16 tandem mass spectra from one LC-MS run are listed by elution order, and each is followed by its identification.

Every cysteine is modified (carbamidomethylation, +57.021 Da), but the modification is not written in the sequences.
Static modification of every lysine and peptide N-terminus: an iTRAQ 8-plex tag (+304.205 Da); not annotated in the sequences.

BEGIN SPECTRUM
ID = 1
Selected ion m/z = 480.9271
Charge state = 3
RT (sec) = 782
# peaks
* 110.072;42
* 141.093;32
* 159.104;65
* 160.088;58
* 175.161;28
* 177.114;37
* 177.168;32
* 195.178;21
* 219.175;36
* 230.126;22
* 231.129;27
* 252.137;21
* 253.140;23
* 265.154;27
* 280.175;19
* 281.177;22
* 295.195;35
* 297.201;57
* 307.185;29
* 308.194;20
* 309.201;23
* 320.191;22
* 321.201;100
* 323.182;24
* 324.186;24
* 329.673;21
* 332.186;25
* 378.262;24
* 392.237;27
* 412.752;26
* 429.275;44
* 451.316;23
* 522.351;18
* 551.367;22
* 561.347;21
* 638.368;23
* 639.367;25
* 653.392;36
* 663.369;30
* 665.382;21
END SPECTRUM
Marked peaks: y1 +K = 451.316, y2 +A = 522.351, b1 +S = 392.237, b2++ +H = 265.154, b3++ +E = 329.673, imm. H = 110.072
Best match: SHETCAK
How sure: 0.90
Bond coverage: 5 of 6
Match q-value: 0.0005
Protein's organism: Penaeus vannamei
Observed mass: 1439.759 Da

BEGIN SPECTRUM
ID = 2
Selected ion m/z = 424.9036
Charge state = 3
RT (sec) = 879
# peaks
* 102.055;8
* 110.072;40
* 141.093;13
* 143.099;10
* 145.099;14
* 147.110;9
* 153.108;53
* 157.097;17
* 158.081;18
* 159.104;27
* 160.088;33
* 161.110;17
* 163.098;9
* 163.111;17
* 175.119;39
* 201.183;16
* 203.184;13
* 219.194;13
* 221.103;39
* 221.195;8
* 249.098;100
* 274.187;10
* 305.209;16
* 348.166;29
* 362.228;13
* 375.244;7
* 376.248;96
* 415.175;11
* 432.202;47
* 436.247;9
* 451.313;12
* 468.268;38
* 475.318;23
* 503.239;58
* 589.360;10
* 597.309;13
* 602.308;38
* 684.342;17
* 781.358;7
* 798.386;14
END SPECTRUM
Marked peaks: y1 +R = 175.119, y2 +V = 274.187, y4 +GH = 468.268, y5 +E = 597.309, y6 +S = 684.342, y7 +N = 798.386, b1 +A = 376.248, b2 +V = 475.318, b3 +N = 589.360, y7-NH3 = 781.358, imm. E = 102.055, imm. H = 110.072
Best match: AVNSEGHVR
How sure: 0.99
Bond coverage: 7 of 8
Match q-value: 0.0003
Protein's organism: Penaeus vannamei
Observed mass: 1271.689 Da

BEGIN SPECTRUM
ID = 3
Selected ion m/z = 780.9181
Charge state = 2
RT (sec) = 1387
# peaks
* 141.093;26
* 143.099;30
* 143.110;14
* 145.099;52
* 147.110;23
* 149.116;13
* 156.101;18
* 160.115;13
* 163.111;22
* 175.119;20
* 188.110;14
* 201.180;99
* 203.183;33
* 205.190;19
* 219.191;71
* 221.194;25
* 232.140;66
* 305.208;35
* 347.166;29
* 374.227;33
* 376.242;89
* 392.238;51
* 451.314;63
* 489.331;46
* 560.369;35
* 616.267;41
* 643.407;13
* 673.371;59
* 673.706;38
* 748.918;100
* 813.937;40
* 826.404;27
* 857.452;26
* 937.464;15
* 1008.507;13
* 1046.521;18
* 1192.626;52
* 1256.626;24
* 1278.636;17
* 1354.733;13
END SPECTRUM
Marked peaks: y1 +K = 451.314, b2 +AL = 489.331, b3 +A = 560.369, y6-CH4SO = 1008.507, b4-CH4SO = 643.407, b7-CH4SO = 1046.521, precursor-CH4SO++ = 748.918
Best match: ALAM(+15.99)CQDK
How sure: 0.90
Bond coverage: 3 of 7
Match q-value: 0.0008
Protein's organism: Penaeus vannamei
Observed mass: 1559.822 Da

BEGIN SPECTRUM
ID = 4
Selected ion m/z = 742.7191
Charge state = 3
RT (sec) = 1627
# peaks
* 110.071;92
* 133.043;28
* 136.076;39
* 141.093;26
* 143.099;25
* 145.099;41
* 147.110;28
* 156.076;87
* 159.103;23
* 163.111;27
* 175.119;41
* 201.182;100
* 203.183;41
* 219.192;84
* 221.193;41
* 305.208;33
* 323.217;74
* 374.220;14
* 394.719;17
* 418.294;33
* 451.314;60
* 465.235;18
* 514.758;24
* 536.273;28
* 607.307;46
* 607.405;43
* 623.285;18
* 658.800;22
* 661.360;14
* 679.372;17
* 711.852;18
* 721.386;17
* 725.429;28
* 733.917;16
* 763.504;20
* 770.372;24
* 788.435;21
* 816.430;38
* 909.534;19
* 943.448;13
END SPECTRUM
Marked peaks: y1 +K = 451.314, y3 +GV = 607.405, y5 +GV = 763.504, b1 +I = 418.294, b3 +CT = 679.372, b4 +H = 816.430, b6++ +PD = 514.758, b8++ +CG = 623.285, b9++ +A = 658.800, b3-H2O = 661.360, a4 = 788.435, imm. H = 110.071, imm. C(cam) = 133.043
Best match: ICTHPDCGAM(+15.99)GVGVK
How sure: 0.99
Bond coverage: 9 of 14
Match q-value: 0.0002
Protein's organism: Penaeus vannamei
Observed mass: 2225.135 Da

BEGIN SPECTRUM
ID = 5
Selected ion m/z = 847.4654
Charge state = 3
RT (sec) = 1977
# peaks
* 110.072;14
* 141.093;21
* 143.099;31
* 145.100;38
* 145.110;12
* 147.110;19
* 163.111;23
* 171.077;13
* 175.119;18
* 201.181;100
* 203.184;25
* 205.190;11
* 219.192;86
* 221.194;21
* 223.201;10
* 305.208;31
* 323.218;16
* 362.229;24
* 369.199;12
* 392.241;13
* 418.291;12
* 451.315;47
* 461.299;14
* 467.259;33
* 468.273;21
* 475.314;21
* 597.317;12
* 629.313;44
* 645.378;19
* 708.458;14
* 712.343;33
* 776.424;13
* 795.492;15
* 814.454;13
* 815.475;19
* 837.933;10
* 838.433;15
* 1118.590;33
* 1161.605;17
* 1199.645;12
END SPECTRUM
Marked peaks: y1 +K = 451.315, y4 +GSI = 708.458, y5 +S = 795.492, b1 +Y = 468.273, b2 +E = 597.317, b3 +D = 712.343
Best match: YEDGKSPSSWSGSIK
How sure: 0.90
Bond coverage: 6 of 14
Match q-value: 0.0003
Observed mass: 2539.374 Da

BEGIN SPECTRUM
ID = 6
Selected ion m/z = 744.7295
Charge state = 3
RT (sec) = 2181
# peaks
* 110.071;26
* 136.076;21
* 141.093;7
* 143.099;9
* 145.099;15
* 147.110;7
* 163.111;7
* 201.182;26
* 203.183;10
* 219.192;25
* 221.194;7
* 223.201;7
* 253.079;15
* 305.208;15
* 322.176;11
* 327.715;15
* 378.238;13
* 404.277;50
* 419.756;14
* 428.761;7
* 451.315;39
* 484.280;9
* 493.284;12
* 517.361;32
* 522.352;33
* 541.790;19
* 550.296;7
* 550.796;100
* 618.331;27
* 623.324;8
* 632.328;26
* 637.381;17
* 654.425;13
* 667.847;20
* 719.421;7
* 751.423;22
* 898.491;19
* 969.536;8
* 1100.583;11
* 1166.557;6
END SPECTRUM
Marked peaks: y1 +K = 451.315, y2 +A = 522.352, y3 +D = 637.381, y4 +N = 751.423, y5 +F = 898.491, y6 +A = 969.536, b1 +V = 404.277, b2 +I = 517.361, b3 +H = 654.425, b3++ = 327.715, b4++ +T = 378.238, b5++ +T = 428.761, b6++ +E = 493.284, b7 +D = 1100.583, b7++ = 550.796, b8++ +Y = 632.328, b9++ +A = 667.847, b5-H2O++ = 419.756, b6-H2O++ = 484.280, b7-H2O++ = 541.790, b8-H2O++ = 623.324, imm. H = 110.071, imm. Y = 136.076
Best match: VIHTTEDYAFNDAK
How sure: 0.99
Bond coverage: 13 of 13
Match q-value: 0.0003
Protein's organism: Penaeus vannamei
Observed mass: 2231.167 Da

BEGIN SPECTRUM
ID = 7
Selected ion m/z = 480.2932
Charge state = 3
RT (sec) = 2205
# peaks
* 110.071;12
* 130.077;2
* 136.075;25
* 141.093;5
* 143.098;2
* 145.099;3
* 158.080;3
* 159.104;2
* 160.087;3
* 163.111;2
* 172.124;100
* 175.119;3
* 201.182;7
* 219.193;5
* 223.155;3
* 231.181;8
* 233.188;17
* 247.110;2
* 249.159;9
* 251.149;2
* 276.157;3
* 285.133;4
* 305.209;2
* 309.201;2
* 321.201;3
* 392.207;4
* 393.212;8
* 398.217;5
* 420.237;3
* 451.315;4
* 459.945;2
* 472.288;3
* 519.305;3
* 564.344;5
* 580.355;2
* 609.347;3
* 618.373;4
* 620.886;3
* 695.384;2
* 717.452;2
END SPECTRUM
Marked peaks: y1 +R = 175.119, y4 +ISP = 472.288, y5 +H = 609.347, b1 +D = 420.237, b2 +V = 519.305, b3 +V = 618.373, b4 +V = 717.452, imm. H = 110.071
Best match: DVVVLHISPR
How sure: 0.90
Bond coverage: 7 of 9
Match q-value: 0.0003
Protein's organism: Penaeus vannamei
Observed mass: 1437.858 Da

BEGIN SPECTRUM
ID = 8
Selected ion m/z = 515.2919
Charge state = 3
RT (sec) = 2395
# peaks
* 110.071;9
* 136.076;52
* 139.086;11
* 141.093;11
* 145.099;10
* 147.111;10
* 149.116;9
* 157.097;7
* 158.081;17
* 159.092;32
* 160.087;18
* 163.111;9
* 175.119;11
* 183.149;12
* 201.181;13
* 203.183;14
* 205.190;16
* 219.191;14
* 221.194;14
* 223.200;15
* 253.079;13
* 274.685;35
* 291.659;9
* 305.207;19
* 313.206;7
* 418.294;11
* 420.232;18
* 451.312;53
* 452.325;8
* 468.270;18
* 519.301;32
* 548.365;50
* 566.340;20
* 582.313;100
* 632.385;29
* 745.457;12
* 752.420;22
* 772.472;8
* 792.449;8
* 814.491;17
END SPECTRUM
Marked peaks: y1 +K = 451.312, y2 +D = 566.340, y3 +W = 752.420, b1 +Y = 468.270, b2 +N = 582.313, b4 +PL = 792.449, imm. Y = 136.076, imm. W = 159.092, tag ion = 305.207
Best match: YNPLWDK
How sure: 0.98
Bond coverage: 5 of 6
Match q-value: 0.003
Protein's organism: Penaeus vannamei
Observed mass: 1542.854 Da

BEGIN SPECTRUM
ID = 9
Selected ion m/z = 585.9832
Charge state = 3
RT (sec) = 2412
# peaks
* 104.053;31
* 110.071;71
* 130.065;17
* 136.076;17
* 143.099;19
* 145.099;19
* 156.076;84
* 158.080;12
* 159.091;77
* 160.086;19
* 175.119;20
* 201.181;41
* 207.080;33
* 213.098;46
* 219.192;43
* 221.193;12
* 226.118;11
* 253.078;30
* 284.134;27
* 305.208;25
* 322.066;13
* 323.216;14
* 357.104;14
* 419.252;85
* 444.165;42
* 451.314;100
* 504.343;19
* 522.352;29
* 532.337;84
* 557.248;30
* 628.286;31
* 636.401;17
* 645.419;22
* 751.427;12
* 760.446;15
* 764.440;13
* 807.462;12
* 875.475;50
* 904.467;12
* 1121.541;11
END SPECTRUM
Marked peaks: y1 +K = 451.314, y2 +A = 522.352, y3 +N = 636.401, b1 +N = 419.252, b2 +I = 532.337, b3 +L = 645.419, b4 +D = 760.446, b5 +D = 875.475, a2 = 504.343, imm. M = 104.053
Best match: NILDDMNNAK
How sure: 0.90
Bond coverage: 8 of 9
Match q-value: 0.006
Protein's organism: Penaeus vannamei
Observed mass: 1754.928 Da

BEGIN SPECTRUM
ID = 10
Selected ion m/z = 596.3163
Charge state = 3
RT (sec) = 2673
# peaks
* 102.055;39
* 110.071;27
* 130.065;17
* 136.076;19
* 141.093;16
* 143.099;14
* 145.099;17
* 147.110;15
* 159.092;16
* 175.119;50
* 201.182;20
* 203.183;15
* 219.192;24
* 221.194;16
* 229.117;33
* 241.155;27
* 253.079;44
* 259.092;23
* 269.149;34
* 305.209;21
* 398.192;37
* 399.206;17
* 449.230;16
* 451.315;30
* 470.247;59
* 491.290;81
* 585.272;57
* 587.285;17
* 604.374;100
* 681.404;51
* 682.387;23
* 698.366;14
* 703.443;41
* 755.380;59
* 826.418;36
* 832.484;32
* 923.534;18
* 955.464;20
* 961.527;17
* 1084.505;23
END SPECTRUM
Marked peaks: y1 +R = 175.119, y3 +SH = 399.206, y4 +A = 470.247, y5 +D = 585.272, y6 +L = 698.366, y7 +G = 755.380, y8 +A = 826.418, y9 +E = 955.464, y10 +E = 1084.505, b1 +W = 491.290, b2 +L = 604.374, b3 +V = 703.443, b4 +E = 832.484, b5 +E = 961.527, VE internal = 229.117, EE internal = 259.092, imm. E = 102.055, imm. H = 110.071, imm. W = 159.092
Best match: WLVEEAGLDASHR
How sure: 0.99
Bond coverage: 11 of 12
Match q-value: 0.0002
Protein's organism: Penaeus vannamei
Observed mass: 1785.927 Da

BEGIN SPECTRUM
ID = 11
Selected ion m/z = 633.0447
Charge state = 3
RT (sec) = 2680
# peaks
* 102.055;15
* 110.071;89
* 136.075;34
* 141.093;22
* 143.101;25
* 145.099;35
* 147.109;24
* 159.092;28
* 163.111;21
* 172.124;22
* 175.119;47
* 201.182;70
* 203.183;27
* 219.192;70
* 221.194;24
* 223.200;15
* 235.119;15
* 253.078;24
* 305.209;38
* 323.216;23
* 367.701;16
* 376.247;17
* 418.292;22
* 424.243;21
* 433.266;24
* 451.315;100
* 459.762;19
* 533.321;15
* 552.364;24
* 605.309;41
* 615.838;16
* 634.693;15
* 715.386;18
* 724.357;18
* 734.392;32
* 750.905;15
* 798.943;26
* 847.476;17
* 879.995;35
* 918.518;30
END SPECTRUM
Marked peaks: y1 +K = 451.315, y2 +T = 552.364, b5 = 734.392, b6 +L = 847.476, b7 +A = 918.518, tag ion = 305.209
Best match: GDSVALAVASGITK
How sure: 0.90
Bond coverage: 5 of 13
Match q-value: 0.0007
Protein's organism: Penaeus vannamei
Observed mass: 1896.112 Da

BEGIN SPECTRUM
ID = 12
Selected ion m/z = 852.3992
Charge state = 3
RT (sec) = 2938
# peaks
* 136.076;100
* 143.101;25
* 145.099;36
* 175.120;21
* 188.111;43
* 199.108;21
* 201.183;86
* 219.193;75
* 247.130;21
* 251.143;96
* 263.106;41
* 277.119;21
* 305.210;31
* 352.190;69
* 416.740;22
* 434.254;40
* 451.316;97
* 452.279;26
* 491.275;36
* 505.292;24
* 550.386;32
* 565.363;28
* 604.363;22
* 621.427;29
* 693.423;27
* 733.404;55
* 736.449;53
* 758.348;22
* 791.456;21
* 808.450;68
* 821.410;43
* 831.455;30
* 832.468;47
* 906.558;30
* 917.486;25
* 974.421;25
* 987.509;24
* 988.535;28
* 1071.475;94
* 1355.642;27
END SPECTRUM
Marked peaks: y1 +R = 175.120, y6 = 758.348, y8 +SE = 974.421, y9 +P = 1071.475, b1 +F = 452.279, b2 +L = 565.363, b3 +Q = 693.423, b4 +D = 808.450, b6-H2O = 988.535, imm. Y = 136.076, tag ion = 305.210
Best match: FLQDPTAEYDPSESEFGYR
How sure: 0.90
Bond coverage: 8 of 18
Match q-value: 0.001
Protein's organism: Penaeus vannamei
Observed mass: 2554.176 Da
Another precursor seems to contribute: ADIEVSCFEYEGIDAVK [z=3] - y1 = 451.316, b2 = 491.275, y2 = 550.386, b3 = 604.363, y3 = 621.427, b4 = 733.404, y4 = 736.449, b5 = 832.468, y6 = 906.558, b9 = 1355.642

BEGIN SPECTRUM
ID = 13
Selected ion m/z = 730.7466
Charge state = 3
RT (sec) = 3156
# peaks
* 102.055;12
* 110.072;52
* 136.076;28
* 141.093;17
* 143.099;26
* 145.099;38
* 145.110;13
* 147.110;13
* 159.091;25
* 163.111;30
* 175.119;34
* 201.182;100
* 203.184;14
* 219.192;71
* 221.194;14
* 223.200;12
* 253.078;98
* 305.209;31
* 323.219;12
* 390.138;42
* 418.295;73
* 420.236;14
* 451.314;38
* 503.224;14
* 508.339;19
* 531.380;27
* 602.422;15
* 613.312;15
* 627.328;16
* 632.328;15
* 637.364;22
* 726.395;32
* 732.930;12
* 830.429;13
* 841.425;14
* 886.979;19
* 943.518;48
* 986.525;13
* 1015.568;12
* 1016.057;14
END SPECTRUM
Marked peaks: y1 +R = 175.119, y4 +FQY = 613.312, y5 +I = 726.395, y6 +D = 841.425, y7++ +K = 637.364, y11++ = 830.429, y12++ +L = 886.979, b1 +L = 418.295, b2 +L = 531.380, b3 +A = 602.422, b8++ = 732.930, imm. E = 102.055, imm. Y = 136.076
Best match: LLAEADKDIFQYR
How sure: 0.99
Bond coverage: 8 of 12
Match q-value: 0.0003
Observed mass: 2189.218 Da

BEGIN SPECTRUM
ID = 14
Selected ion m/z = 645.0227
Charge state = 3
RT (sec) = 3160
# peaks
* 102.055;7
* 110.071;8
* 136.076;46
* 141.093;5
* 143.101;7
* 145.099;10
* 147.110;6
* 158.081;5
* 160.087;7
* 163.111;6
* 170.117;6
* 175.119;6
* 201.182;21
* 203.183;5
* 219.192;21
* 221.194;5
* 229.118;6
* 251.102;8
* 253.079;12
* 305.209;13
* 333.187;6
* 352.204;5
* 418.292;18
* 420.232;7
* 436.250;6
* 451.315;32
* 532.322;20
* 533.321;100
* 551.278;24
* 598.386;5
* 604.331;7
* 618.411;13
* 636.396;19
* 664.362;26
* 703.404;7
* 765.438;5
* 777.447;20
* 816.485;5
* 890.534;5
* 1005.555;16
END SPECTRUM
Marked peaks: y1 +K = 451.315, y3 +GQ = 636.396, y4 +E = 765.438, b1 +M = 436.250, b2 +D = 551.278, b3 +I = 664.362, b4 +L = 777.447, b5 +L = 890.534, b6 +D = 1005.555, imm. E = 102.055, imm. Y = 136.076, tag ion = 305.209
Best match: MDILLDYEGQK
How sure: 0.99
Bond coverage: 9 of 10
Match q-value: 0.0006
Protein's organism: Penaeus vannamei
Observed mass: 1932.046 Da

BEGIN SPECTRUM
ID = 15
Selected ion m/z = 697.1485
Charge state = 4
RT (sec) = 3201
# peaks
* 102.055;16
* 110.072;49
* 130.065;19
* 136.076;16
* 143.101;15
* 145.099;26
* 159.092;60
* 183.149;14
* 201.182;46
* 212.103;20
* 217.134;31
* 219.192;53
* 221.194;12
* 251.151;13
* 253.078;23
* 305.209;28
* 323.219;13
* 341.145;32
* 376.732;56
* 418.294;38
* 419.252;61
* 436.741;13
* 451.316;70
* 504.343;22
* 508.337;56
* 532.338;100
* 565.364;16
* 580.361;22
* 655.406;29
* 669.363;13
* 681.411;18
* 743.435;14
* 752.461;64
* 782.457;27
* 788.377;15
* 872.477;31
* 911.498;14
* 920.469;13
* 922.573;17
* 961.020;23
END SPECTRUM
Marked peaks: y1 +K = 451.316, y2 +G = 508.337, y3 +F = 655.406, y4 +P = 752.461, y4++ = 376.732, y6 +GI = 922.573, b1 +N = 419.252, b2 +I = 532.338, b4 +PN = 743.435, b5 +E = 872.477, b15++ = 961.020, a2 = 504.343, PN internal = 212.103, HL internal = 251.151, PNE internal = 341.145, imm. E = 102.055, imm. H = 110.072
Best match: NIPNEVTEAEIVHLGIPFGK
How sure: 0.99
Bond coverage: 10 of 19
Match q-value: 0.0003
Protein's organism: Penaeus vannamei
Observed mass: 2784.565 Da

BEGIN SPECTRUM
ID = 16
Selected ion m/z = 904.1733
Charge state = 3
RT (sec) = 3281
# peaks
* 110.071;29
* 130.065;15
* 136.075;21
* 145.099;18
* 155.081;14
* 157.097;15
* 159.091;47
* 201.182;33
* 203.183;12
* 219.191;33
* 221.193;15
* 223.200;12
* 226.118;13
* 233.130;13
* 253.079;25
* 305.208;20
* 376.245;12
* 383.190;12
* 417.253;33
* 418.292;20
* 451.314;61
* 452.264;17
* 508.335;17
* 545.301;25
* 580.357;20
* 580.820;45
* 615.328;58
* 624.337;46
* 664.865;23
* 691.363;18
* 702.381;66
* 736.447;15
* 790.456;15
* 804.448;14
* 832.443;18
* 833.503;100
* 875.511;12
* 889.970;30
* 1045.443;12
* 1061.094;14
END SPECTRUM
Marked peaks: y1 +K = 451.314, y2 +E = 580.357, y4 +GV = 736.447, y5 +P = 833.503, y5++ = 417.253, b3 +RDD = 691.363, b4 +L = 804.448, b5++ +V = 452.264, b6++ +W = 545.301, b7++ +A = 580.820, b8++ +S = 624.337, b10++ +VG = 702.381, b13++ +LFD = 889.970, b8-H2O++ = 615.328, b9-H2O++ = 664.865, PG internal = 155.081, VG internal = 157.097, PGVE internal = 383.190, imm. W = 159.091
Best match: RDDLVWASVGLFDVPGVEK
How sure: 0.99
Bond coverage: 12 of 18
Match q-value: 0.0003
Protein's organism: Penaeus vannamei
Observed mass: 2709.498 Da

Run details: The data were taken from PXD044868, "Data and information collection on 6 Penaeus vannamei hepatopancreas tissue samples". Taxon: Penaeus vannamei. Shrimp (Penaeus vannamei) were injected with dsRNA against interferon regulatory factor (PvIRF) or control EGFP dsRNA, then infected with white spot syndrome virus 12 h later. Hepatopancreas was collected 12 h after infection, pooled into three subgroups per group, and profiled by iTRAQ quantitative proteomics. Hepatopancreas protein extraction, iTRAQ labelling of pooled subgroups (3 per group), LC-MS/MS on a Q Exactive HF. Recorded for this sample: material: hepatopancreas; treatment: white spot syndrome virus infection; time: 12 h post infection. Protein cleavage by trypsin. The data come from Q Exactive HF.